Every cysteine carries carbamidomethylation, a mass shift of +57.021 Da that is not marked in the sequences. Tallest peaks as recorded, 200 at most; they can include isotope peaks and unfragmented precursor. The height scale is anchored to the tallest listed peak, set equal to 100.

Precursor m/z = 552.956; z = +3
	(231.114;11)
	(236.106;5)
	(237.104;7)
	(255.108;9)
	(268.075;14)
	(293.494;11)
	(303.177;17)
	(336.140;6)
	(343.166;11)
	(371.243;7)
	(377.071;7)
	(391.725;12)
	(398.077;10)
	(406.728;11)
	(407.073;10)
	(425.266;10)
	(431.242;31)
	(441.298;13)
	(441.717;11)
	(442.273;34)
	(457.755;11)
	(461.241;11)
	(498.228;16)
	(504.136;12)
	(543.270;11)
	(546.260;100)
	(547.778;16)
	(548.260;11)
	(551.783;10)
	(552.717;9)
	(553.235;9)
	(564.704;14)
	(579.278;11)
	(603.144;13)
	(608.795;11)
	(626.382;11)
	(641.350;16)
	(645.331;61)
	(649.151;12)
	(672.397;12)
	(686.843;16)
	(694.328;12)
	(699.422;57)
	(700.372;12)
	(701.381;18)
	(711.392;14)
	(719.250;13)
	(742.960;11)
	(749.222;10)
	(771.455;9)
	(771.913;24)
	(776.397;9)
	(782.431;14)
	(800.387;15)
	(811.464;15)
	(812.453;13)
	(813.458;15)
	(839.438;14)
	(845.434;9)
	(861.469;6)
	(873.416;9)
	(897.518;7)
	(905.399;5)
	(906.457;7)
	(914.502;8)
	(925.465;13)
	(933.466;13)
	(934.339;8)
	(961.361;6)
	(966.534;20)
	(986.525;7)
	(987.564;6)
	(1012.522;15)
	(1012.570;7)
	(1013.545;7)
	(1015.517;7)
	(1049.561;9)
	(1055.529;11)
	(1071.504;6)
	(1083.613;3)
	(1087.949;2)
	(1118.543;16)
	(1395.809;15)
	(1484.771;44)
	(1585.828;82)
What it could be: {"ATIRPWGT[-18.0106]FVDQQR": "strong, 85%"}
Modifications: dehydration on T8
Monoisotopic mass: 1655.8532 Da
Explained intensity: 34%
Backbone bonds with an ion: 9 of 13
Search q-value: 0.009
Source protein: Prenylated Rab acceptor protein 1 (Rabac1, Q9Z0S9)
Protein positions: 40-53
Precursor neutral mass: 1655.846 Da
Order not fixed by the main ion series: I3-R4, W6-G7, T8-F9, Q13-R14
What each peak is: y2 at 303.18, b7²⁺ at 391.73, y3 at 431.24, b4 at 442.27, y4 at 546.26, y5 at 645.33, b7 at 782.43, b9 at 1012.52, y9 at 1118.54, y12 at 1484.77, y13 at 1585.83

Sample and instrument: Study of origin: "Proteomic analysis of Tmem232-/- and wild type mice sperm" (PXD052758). The sample originates from Mus musculus. Experimental condition: material: sperm from caudal epididymis; time: 8 weeks old; multiplexed genotypes: Tmem232 knockout and wild type. Digestion protease: trypsin. Instrument for these spectra: timsTOF Pro. Note that fragments of known charge are reported as if singly charged.